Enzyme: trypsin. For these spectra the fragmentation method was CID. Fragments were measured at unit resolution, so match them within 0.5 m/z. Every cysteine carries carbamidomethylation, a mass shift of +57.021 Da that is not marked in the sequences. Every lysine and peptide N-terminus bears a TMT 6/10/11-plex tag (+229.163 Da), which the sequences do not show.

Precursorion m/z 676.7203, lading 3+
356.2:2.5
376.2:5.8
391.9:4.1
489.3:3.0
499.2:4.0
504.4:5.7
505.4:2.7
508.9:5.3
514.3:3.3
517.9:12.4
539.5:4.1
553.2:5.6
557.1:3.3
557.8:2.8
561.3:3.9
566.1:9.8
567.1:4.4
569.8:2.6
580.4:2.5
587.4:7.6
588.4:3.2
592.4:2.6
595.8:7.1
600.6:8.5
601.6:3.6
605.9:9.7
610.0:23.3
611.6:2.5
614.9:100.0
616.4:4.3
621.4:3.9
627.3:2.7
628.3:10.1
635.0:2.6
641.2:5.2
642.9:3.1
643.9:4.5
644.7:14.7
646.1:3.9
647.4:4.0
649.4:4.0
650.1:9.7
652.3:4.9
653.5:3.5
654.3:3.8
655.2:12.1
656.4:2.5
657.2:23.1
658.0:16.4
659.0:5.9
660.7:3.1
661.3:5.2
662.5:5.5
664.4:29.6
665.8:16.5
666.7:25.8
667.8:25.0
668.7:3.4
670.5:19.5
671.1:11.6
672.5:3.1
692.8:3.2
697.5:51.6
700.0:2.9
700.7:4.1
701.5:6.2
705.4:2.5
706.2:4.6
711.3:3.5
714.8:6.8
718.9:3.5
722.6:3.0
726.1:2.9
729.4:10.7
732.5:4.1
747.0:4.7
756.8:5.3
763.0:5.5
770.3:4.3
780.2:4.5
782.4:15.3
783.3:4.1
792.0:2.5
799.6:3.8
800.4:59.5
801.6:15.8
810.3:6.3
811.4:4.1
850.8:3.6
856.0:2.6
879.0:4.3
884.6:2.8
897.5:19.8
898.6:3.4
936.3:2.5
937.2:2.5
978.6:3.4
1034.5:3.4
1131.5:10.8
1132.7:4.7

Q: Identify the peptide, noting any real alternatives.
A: VAVETAPPHSLPVTGAPR (near certain, 99%)

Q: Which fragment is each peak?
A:
697.5	y7
1034.5	y10
517.9	y10++
614.9	y12++
650.1	y13++
628.3	b4
729.4	b5
800.4	b6
610.0	b10++
666.7	b11++
605.9	y12-H2O++
782.4	b6-H2O
657.2	b11-H2O++
566.1	y11++ or b9++
897.5	y9 or b7
1131.5	y11 or b9
783.3	b6-H2O isotope
801.6	b6 isotope

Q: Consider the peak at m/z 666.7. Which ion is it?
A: Ion: b11++. m/z: 666.7. Corresponds to the first 11 residues (VAVETAPPHSL), charge 2+.

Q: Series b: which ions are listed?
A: b4, b5, b6, b10 and b11.